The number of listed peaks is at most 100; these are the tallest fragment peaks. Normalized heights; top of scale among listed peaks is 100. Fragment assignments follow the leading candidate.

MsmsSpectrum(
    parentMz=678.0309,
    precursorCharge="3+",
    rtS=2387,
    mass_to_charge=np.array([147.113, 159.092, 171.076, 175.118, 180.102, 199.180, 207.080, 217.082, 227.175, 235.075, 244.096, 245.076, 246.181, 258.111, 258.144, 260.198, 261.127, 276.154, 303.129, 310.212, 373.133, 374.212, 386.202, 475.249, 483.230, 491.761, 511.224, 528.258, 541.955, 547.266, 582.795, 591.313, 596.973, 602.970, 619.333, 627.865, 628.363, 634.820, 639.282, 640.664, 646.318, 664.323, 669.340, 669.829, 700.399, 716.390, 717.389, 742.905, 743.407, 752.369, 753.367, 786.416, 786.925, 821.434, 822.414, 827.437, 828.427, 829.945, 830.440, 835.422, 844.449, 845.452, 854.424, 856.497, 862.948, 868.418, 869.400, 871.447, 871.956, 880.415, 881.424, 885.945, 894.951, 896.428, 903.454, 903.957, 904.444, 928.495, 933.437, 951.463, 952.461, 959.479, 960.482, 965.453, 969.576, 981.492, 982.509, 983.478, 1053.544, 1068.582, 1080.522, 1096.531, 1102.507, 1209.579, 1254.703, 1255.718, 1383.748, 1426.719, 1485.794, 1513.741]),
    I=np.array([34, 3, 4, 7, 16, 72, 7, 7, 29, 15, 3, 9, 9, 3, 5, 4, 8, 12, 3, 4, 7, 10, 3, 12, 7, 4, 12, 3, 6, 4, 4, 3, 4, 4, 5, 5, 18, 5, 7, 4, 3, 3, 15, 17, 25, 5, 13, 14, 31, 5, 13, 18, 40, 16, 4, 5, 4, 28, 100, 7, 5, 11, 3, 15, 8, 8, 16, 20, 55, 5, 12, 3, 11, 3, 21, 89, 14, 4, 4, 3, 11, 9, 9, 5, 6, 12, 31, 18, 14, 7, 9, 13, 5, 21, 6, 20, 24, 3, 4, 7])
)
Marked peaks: 147.113 is y1, 246.181 is y2, 700.399 is y7, 856.497 is y8, 969.576 is y9, 1254.703 is y12, 627.865 is y12²⁺, 1383.748 is y13, 742.905 is y14²⁺, 786.416 is y15²⁺, 829.945 is y16²⁺, 903.454 is y17²⁺, 227.175 is b2, 374.212 is b3, 821.434 is y16-NH3²⁺, 894.951 is y17-NH3²⁺, 310.212 is b3-CH4SO, 199.180 is a2
Best candidate: LLM(+15.99)SSTEGEVLRPGTQAVK (0.99)
Mods: oxidation on M3; Chemical formula: C86H150N24O30S; Share of listed intensity explained: 27%; Cleavages seen: 11 of 18; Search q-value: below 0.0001; Protein's organism: Sordaria macrospora; Measured neutral mass: 2031.071 Da; Stretches of unproven order: G8-V10, P13-A17

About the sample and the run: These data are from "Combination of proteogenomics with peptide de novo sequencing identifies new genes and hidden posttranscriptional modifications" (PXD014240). The analysed material came from Sordaria macrospora. Recorded for this sample: strain: R19027 (wild type); genotype: wild type; genome: PRJNA391581; material: mycelium; time: 7 days; medium: BMM liquid medium; method: trypsin digestion, pH 8. Digested with trypsin.